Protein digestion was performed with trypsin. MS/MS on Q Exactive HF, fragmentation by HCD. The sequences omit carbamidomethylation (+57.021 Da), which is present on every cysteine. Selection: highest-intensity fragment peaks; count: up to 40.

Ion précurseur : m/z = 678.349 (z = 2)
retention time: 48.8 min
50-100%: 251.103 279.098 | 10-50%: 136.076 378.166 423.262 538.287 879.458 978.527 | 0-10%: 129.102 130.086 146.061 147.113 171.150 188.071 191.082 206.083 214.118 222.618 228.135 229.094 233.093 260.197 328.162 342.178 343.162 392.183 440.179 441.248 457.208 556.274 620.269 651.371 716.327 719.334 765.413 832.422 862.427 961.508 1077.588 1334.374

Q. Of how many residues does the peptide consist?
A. A total of 11 residues.

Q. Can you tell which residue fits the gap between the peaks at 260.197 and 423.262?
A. They sit 163.065 apart, and that matches tyrosine (Y) (residue mass 163.063).

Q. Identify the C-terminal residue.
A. K, lysine.

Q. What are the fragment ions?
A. y1 +K (147.11) | y2 +L (260.20) | y3 +Y (423.26) | y4 +D (538.29) | y5 +I (651.37) | y6 +N (765.41) | y7 +N (879.46) | y8 +V (978.53) | y9 +V (1077.59) | b2 +DY (279.10) | b3 +V (378.17) | y1-H2O (129.10) | y1-NH3 (130.09) | y7-NH3 (862.43) | y8-NH3 (961.51) | a2 (251.10) | int VN (214.12) | int NI (228.14) | int NN (229.09) | int VNN (328.16) | int NNI (342.18) | int NID (343.16) | int IDY (392.18) | int VNNI (441.25) | int NNID (457.21) | immonium Y (136.08)

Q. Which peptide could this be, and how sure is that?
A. DYVVNNIDYLK 0.99

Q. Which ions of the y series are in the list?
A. y1, y2, y3, y4, y5, y6, y7, y8 and y9.